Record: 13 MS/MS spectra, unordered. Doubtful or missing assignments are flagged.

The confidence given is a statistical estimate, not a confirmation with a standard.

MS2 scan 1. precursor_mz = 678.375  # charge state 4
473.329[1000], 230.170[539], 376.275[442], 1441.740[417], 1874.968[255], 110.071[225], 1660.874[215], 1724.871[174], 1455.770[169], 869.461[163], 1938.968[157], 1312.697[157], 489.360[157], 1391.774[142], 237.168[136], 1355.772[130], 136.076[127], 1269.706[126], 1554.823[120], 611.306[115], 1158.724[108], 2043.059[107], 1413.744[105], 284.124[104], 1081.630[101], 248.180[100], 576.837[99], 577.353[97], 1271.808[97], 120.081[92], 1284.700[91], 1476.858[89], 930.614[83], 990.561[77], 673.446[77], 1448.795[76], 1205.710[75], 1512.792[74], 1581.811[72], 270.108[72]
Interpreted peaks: {"y1 +K[+229.1629]": 376.275, "y2 +P": 473.329, "y2^2": 237.168, "y4 +SL": 673.446, "b3 +[+229.1629]-FSM[+15.9949]": 611.306, "b7": 1269.706, "b9 +GE": 1455.770, "b10 +G": 1512.792, "b12 +PD": 1724.871, "b14 +VD": 1938.968, "b7-64": 1205.710, "b9-64": 1391.774, "b10-64": 1448.795, "b12-64": 1660.874, "b14-64": 1874.968, "GPD internal": 270.108, "EGP internal": 284.124, "imm F": 120.081, "intact tag": 230.170}
Putative IDs:
#1 [+229.1629]-FSM[+15.9949]PGFK[+229.1629]GEGPDVDVSLPK[+229.1629] - high, 99%

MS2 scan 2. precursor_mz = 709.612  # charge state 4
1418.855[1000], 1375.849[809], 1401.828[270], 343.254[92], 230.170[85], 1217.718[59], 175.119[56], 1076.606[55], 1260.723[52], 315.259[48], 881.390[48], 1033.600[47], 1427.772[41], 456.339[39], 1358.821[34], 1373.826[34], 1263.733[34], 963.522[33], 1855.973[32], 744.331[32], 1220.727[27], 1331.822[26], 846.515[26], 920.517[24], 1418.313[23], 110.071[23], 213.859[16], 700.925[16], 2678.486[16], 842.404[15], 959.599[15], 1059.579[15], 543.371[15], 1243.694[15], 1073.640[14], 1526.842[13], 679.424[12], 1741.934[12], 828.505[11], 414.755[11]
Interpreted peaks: {"y1 +R": 175.119, "y5": 744.331, "y6 +H": 881.390, "b5": 842.404, "b8 +LK[+229.1629]D": 1427.772, "b9 +V": 1526.842, "b11 +TN": 1741.934, "b12 +N": 1855.973, "imm H": 110.071, "intact tag": 230.170}
Putative IDs:
#1 [+229.1629]-THMQDLK[+229.1629]DVTNNVHYENYR - fairly high, 90%

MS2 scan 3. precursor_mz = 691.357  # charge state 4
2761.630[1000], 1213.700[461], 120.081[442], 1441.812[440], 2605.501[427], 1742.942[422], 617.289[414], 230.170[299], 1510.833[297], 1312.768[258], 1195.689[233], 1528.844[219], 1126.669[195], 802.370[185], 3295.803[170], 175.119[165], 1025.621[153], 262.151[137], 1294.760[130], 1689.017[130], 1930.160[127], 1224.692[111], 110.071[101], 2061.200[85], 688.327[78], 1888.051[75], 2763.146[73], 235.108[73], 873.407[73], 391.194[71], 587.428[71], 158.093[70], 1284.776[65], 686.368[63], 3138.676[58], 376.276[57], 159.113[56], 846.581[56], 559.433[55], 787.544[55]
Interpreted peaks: {"y1 +R": 175.119, "y2 +S": 262.151, "y3 +E": 391.194, "y5 +PE": 617.289, "y6 +A": 688.327, "y7 +N": 802.370, "y8 +A": 873.407, "b1 +[+229.1629]-K[+229.1629]": 587.428, "b4 +FYQ": 1025.621, "b5 +T": 1126.669, "b6 +S": 1213.700, "b7 +V": 1312.768, "b8 +E": 1441.812, "b9 +S": 1528.844, "b11 +VD": 1742.942, "y1-17": 158.093, "b6-18": 1195.689, "b7-18": 1294.760, "b9-18": 1510.833, "a1": 559.433, "a7": 1284.776, "imm F": 120.081, "intact tag": 230.170}
Putative IDs:
#1 [+229.1629]-K[+229.1629]FYQTSVESVDFANAPEESR - high, 99%

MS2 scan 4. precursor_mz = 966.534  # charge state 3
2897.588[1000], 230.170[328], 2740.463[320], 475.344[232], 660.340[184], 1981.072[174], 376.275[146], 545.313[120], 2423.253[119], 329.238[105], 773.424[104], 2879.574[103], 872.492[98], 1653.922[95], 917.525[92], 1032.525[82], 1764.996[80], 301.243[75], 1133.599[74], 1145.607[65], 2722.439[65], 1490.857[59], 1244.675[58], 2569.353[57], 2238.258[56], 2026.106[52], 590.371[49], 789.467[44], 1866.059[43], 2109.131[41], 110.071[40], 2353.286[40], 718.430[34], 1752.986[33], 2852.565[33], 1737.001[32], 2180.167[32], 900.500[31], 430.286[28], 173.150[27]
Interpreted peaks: {"y1 +K[+229.1629]": 376.275, "y2 +V": 475.344, "y3 +D": 590.371, "y4 +Q": 718.430, "y5 +A": 789.467, "y6 +Q": 917.525, "y8 +TD": 1133.599, "y9 +K[+229.1629]": 1490.857, "y10 +Y": 1653.922, "y11 +V": 1752.986, "y13 +C[+57.0215]L": 2026.106, "y15 +LV": 2238.258, "y16 +D": 2353.286, "y18 +TD": 2569.353, "b1 +[+229.1629]-V": 329.238, "b2 +T": 430.286, "b3 +D": 545.313, "b4 +D": 660.340, "b5 +L": 773.424, "b6 +V": 872.492, "b7 +C[+57.0215]": 1032.525, "b8 +L": 1145.607, "b9 +V": 1244.675, "b11 +YK[+229.1629]": 1764.996, "b12 +T": 1866.059, "b13 +D": 1981.072, "b14 +Q": 2109.131, "b15 +A": 2180.167, "b17 +QD": 2423.253, "y6-17": 900.500, "a1": 301.243, "a11": 1737.001, "precursor": 2897.588, "intact tag": 230.170}
Putative IDs:
#1 [+229.1629]-VTDDLVC[+57.0215]LVYK[+229.1629]TDQAQDVK[+229.1629] - high, 99%

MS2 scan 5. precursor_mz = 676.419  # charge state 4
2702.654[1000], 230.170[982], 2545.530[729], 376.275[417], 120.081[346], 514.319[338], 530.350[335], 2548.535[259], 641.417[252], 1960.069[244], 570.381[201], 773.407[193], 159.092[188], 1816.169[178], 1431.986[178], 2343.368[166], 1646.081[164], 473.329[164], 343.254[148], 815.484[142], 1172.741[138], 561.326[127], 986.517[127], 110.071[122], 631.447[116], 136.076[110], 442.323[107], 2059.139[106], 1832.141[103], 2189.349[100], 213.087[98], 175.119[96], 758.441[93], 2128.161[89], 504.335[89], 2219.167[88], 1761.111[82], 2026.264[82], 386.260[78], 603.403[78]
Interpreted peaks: {"y1 +K[+229.1629]": 376.275, "y6": 1431.986, "y8 +VD": 1646.081, "y9 +D": 1761.111, "y10 +A": 1832.141, "y13 +PFL": 2189.349, "b3 +[+229.1629]-AVN": 514.319, "b5 +PF": 758.441, "precursor": 2702.654, "imm F": 120.081, "intact tag": 230.170}
Putative IDs:
#1 [+229.1629]-AVNPFLADVDK[+229.1629]LK[+229.1629]LDK[+229.1629] - fairly high, 90%

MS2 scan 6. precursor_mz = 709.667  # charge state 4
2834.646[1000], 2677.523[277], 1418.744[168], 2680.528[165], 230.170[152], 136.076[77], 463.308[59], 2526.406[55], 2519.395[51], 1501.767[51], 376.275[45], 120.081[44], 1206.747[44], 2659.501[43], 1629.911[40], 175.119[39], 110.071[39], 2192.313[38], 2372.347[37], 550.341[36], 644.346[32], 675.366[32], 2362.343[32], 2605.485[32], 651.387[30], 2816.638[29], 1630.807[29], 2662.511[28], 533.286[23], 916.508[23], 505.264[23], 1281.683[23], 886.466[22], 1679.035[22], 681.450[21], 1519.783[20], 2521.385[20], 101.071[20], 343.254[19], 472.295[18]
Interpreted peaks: {"y1 +K[+229.1629]": 376.275, "y2 +S": 463.308, "y7": 1206.747, "y9 +K[+229.1629]D": 1679.035, "y14": 2192.313, "b1 +[+229.1629]-L": 343.254, "b2 +E": 472.295, "b4 +GD": 644.346, "b11": 1629.911, "intact tag": 230.170}
Putative IDs:
#1 [+229.1629]-LEGDLSLAEK[+229.1629]DVTAK[+229.1629]DSK[+229.1629] - medium, 75%
#2 [+229.1629]-LEGDLSLADK[+229.1629]EVTAK[+229.1629]DSK[+229.1629] - very low, 15%
More than one peptide fits the precursor and some of the fragments.

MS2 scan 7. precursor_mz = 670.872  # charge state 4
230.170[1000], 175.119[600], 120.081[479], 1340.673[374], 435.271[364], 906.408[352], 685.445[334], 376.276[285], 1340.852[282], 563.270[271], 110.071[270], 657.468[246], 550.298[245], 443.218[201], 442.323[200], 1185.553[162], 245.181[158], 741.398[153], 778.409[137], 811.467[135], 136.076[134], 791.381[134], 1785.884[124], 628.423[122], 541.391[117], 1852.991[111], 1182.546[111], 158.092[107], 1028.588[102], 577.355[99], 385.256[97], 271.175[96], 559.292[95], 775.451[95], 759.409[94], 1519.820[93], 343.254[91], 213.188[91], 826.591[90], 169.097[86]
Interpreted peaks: {"y1 +R": 175.119, "y3 +HM": 443.218, "y6 +LK[+229.1629]D": 1028.588, "y13": 1785.884, "b2 +[+229.1629]-VL": 442.323, "b3 +V": 541.391, "b4 +S": 628.423, "b5 +G": 685.445, "y1-17": 158.092, "imm H": 110.071, "intact tag": 230.170}
Putative IDs:
#1 [+229.1629]-VLVSGLPPSGSWQDLK[+229.1629]DHMR - fairly high, 90%

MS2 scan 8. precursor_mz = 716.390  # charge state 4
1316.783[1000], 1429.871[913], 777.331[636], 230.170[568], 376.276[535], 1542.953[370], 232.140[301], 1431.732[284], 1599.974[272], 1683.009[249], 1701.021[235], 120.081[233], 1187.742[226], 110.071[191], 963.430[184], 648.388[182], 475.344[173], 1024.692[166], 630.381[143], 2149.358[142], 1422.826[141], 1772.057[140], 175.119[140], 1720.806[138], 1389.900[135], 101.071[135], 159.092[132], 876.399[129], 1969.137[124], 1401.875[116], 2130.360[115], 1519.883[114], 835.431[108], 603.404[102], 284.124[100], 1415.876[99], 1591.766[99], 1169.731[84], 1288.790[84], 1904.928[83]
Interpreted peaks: {"y1 +R": 175.119, "y2 +G": 232.140, "y7": 777.331, "y8 +V": 876.399, "y9 +S": 963.430, "b7": 1187.742, "b8 +E": 1316.783, "b9 +I": 1429.871, "b10 +L": 1542.953, "b11 +G": 1599.974, "b12 +T": 1701.021, "b13 +A": 1772.057, "b7-18": 1169.731, "b12-18": 1683.009, "b15-18": 1969.137, "a8": 1288.790, "a9": 1401.875, "imm Q": 101.071, "intact tag": 230.170}
Putative IDs:
#1 [+229.1629]-ELSGTIK[+229.1629]EILGTAQSVGC[+57.0215]NVDGR - high, 99%

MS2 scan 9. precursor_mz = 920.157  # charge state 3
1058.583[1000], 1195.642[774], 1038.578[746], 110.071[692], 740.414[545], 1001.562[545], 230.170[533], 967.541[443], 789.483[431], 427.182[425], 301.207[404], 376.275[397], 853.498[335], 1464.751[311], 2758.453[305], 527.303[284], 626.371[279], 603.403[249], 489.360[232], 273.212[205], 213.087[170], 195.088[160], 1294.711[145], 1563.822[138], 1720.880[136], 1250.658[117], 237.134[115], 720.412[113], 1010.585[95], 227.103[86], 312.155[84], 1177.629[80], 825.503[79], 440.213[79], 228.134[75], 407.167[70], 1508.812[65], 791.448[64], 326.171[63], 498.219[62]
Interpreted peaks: {"y1 +K[+229.1629]": 376.275, "y2 +L": 489.360, "y3 +N": 603.403, "y4 +W": 789.483, "y6 +PD": 1001.562, "y7 +G": 1058.583, "y8 +H": 1195.642, "y9 +V": 1294.711, "y11 +VD": 1508.812, "y13 +PD": 1720.880, "b1 +[+229.1629]-A": 301.207, "b3 +PE": 527.303, "b4 +V": 626.371, "b5 +N": 740.414, "b6 +L": 853.498, "b7 +N": 967.541, "b8 +A": 1038.578, "b10 +PD": 1250.658, "b12 +VD": 1464.751, "b13 +V": 1563.822, "y8-18": 1177.629, "a1": 273.212, "a6": 825.503, "a8": 1010.585, "precursor": 2758.453, "HG internal": 195.088, "PD internal": 213.087, "PE internal": 227.103, "NL internal": 228.134, "VH internal": 237.134, "PDV internal": 312.155, "PEV internal": 326.171, "HGPD internal": 407.167, "PDVD internal": 427.182, "PEVN internal": 440.213, "imm H": 110.071, "intact tag": 230.170}
Putative IDs:
#1 [+229.1629]-APEVNLNAPDVDVHGPDWNLK[+229.1629] - high, 99%

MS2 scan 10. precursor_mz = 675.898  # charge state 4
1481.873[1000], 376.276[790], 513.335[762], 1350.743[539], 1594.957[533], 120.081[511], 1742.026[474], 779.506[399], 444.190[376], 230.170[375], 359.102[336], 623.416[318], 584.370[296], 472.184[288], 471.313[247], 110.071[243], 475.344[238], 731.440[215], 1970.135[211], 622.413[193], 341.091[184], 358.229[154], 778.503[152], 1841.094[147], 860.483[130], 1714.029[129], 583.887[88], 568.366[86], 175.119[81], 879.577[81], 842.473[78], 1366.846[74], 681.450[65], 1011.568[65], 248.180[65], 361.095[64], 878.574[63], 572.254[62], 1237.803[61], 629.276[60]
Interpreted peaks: {"y1 +K[+229.1629]": 376.276, "y2 +H": 513.335, "y3 +A": 584.370, "y4 +F": 731.440, "y5 +E": 860.483, "b1 +[+229.1629]-Q": 358.229, "b2 +L": 471.313, "b3 +P": 568.366, "b4 +L": 681.450, "b6^2 +QK[+229.1629]": 583.887, "b7 +A": 1237.803, "b8 +E": 1366.846, "b9 +D": 1481.873, "b10 +L": 1594.957, "b11 +F": 1742.026, "b12 +V": 1841.094, "b13 +E": 1970.135, "y5-18": 842.473, "a11": 1714.029, "imm H": 110.071, "imm F": 120.081, "intact tag": 230.170}
Putative IDs:
#1 [+229.1629]-QLPLQK[+229.1629]AEDLFVEFAHK[+229.1629] - high, 99%

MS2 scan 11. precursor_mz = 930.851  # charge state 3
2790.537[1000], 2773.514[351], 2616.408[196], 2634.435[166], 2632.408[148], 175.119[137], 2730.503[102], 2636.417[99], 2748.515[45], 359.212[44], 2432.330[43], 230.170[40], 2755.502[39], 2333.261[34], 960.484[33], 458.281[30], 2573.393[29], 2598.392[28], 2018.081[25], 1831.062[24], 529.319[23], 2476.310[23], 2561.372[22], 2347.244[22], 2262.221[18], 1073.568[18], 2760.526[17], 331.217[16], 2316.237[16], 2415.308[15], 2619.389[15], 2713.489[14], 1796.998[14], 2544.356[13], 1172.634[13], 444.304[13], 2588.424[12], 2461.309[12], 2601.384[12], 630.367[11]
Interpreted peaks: {"y1 +R": 175.119, "y2 +R": 331.217, "y3 +L": 444.304, "y14": 1831.062, "y18": 2262.221, "y19 +A": 2333.261, "y20 +V": 2432.330, "b1 +[+229.1629]-E": 359.212, "b2 +V": 458.281, "b3 +A": 529.319, "b4 +T": 630.367, "b7 +NSE": 960.484, "b8 +L": 1073.568, "b9 +V": 1172.634, "b15": 2018.081, "b18 +ISE": 2347.244, "b20 +LR": 2616.408, "y19-17": 2316.237, "y20-17": 2415.308, "b20-18": 2598.392, "a20": 2588.424, "precursor": 2790.537, "intact tag": 230.170}
Putative IDs:
#1 [+229.1629]-EVATNSELVQSGK[+229.1629]SEISELRR - high, 99%

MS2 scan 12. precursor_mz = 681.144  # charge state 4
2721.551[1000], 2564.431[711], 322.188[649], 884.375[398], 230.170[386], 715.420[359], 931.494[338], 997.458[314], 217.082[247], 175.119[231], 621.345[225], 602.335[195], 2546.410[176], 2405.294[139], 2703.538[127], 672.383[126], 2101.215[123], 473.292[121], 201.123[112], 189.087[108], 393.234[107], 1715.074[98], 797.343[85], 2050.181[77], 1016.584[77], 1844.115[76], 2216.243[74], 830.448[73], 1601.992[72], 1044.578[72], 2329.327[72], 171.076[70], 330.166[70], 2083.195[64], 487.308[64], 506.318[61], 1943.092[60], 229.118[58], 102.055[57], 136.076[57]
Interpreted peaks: {"y1 +R": 175.119, "y5": 672.383, "y9": 1601.992, "y10 +L": 1715.074, "y11 +E": 1844.115, "y13 +QE": 2101.215, "y14 +D": 2216.243, "y15 +I": 2329.327, "b1 +[+229.1629]-Y": 393.234, "b2 +I": 506.318, "b3 +D": 621.345, "b11": 2050.181, "y13-18": 2083.195, "b11-18^2": 1016.584, "precursor": 2721.551, "imm E": 102.055, "imm Y": 136.076, "intact tag": 230.170}
Putative IDs:
#1 [+229.1629]-YIDQEELNK[+229.1629]TK[+229.1629]PIWTR - high, 99%

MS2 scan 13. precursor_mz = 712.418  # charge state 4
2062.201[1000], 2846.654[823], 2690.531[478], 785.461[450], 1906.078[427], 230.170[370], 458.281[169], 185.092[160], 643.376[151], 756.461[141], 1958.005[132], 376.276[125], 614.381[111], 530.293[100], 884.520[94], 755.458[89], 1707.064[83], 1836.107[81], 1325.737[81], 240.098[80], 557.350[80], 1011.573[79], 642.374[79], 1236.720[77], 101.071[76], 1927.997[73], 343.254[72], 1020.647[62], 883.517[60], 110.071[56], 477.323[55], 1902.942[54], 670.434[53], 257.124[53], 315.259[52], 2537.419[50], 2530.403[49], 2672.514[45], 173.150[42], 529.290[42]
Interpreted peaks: {"y1 +K[+229.1629]": 376.276, "y5": 1020.647, "y7 +SE": 1236.720, "y9 +LK[+229.1629]": 1707.064, "y10 +E": 1836.107, "y12 +PE": 2062.201, "b1 +[+229.1629]-I": 343.254, "b2 +D": 458.281, "b3 +V": 557.350, "b4 +L": 670.434, "b5 +D": 785.461, "a1": 315.259, "precursor": 2846.654, "intact tag": 230.170}
Putative IDs:
#1 [+229.1629]-IDVLDPEELK[+229.1629]SESAK[+229.1629]EK[+229.1629] - high, 99%

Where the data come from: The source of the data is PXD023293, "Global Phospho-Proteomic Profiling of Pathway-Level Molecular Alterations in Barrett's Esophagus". The sample originates from Homo sapiens. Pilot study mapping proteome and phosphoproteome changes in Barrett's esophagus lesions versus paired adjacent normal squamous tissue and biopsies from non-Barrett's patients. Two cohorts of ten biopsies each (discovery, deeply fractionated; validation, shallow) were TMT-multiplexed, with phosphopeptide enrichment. Protein cleavage by trypsin. The measurements were made on Q Exactive HF-X. The software merged each recognised isotope cluster into one peak at charge 1.